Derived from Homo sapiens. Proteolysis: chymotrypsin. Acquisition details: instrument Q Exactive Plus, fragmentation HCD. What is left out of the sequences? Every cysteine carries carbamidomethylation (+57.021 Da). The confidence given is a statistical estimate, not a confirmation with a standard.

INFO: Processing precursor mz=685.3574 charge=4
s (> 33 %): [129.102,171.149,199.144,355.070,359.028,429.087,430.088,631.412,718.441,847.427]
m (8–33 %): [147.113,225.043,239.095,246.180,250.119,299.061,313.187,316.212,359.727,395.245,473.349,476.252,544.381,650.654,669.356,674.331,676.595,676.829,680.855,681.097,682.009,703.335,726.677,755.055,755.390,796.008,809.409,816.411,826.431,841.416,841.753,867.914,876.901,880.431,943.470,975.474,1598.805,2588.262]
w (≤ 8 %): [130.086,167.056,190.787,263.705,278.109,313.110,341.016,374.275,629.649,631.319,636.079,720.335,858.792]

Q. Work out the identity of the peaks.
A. 129.102 is y1-18 | 130.086 is y1-17 | 147.113 is y1 | 171.149 is a2 | 199.144 is b2 | 246.180 is y2 | 313.187 is b3 | 316.212 is y6(2+) | 359.727 is y7(2+) | 374.275 is y3 | 395.245 is y8(2+) | 473.349 is y4 | 476.252 is b4 | 544.381 is y5 | 631.412 is y6 | 650.654 is b16(3+) | 669.356 is precursor-64(4+) | 674.331 is b17(3+) | 680.855 is precursor-18(4+) | 681.097 is precursor-17(4+) | 703.335 is b18(3+) | 718.441 is y7 | 755.055 is y20(3+) | 755.390 is y20(3+) isotope | 809.409 is y21(3+) | 816.411 is b7 | 847.427 is y22(3+) | 975.474 is b16(2+)

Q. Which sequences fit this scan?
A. VVNYPKDNKRKM[+15.9949]DETDASSAVKVK [98%]